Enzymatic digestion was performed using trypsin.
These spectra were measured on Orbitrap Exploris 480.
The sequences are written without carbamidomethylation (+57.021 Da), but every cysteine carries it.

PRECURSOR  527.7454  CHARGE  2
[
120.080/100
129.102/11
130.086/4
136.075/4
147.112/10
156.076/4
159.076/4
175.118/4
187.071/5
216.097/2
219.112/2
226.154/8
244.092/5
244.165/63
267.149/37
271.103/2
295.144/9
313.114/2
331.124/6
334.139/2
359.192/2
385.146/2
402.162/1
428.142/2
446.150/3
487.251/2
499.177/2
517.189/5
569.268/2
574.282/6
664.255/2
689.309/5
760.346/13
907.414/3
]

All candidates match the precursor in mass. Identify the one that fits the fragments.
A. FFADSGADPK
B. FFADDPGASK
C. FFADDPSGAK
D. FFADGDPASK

A, that is, FFADSGADPK. Number of matched b and y ions: 9 for A, 6 for B, 6 for C and 6 for D.

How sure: near certain, 99%
Fragment matches: 120.080 (imm. F), 129.102 (y1-18), 130.086 (y1-17), 147.112 (y1), 159.076 (internal AD-28), 187.071 (internal AD), 216.097 (internal SGA), 219.112 (internal FA), 226.154 (y2-18), 244.092 (internal GAD), 244.165 (y2), 267.149 (a2), 295.144 (b2), 331.124 (internal ADSG), 334.139 (internal FAD), 359.192 (y3), 487.251 (y5), 574.282 (y6), 689.309 (y7), 760.346 (y8), 907.414 (y9)